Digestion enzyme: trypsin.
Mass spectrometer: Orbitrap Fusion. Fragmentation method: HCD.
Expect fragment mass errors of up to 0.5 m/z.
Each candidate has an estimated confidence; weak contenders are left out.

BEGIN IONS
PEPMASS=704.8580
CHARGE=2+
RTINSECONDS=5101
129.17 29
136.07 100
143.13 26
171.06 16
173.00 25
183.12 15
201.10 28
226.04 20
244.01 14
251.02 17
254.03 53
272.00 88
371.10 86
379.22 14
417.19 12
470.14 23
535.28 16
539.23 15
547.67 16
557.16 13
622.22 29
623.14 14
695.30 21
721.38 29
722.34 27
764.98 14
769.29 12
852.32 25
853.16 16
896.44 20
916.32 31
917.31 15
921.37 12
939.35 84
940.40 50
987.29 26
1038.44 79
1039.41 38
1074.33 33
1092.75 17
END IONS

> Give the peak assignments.
173.00 -> a2+; 183.12 -> b2-H2O+; 201.10 -> b2+; 244.01 -> a3+ or y2-H2O+; 254.03 -> b3-H2O+; 272.00 -> b3+; 371.10 -> b4+; 417.19 -> y4-NH3+; 470.14 -> b5+; 535.28 -> y5+; 539.23 -> b6-H2O+; 557.16 -> b6+; 622.22 -> y6+; 623.14 -> y6+ isotope; 721.38 -> y7+; 769.29 -> b8-H2O+; 852.32 -> y8+; 853.16 -> y8+ isotope; 921.37 -> y9-H2O+; 939.35 -> y9+; 940.40 -> y9+ isotope; 1038.44 -> y10+; 1039.41 -> y10+ isotope

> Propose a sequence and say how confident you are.
* [Acetyl]-ASAVVSMVSTTASR [0.99]

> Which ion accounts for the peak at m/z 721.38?
m/z: 721.38 | Ion: y7+ | Description: the last 7 residues (VSTTASR), charge 1+